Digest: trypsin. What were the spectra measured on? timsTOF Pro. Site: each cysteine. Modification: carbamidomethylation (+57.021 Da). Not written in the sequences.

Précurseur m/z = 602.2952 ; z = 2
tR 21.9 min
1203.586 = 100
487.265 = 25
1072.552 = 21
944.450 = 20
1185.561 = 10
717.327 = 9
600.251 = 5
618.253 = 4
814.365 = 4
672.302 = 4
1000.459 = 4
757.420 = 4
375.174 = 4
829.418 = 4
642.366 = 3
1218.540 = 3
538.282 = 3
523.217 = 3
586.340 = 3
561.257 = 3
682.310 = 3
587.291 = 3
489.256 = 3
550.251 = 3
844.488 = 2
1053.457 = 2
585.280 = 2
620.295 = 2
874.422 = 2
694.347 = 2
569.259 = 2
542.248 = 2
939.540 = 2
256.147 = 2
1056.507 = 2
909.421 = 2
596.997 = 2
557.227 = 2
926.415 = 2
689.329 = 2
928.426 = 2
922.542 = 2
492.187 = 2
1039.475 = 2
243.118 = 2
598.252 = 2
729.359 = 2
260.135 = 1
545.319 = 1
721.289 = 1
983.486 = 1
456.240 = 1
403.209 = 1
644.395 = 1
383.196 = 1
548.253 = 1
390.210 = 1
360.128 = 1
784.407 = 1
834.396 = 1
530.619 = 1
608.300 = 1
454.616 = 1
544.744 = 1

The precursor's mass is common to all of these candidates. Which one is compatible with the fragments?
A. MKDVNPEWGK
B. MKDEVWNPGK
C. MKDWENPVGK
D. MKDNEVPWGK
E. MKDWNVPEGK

(D)
Compare the matched b and y ions: 7 for A, 5 for B, 6 for C, 11 for D and 6 for E.

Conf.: 0.99
Interpreted peaks: {"p": 1203.59, "y4": 487.27, "y9": 1072.55, "y8": 944.45, "b6": 717.33, "b5-H2O": 600.25, "b5": 618.25, "b7": 814.37, "b8": 1000.46, "b3": 375.17, "y7": 829.42, "y5": 586.34, "a6": 689.33, "b9-H2O": 1039.48, "b2-NH3": 243.12, "y3": 390.21}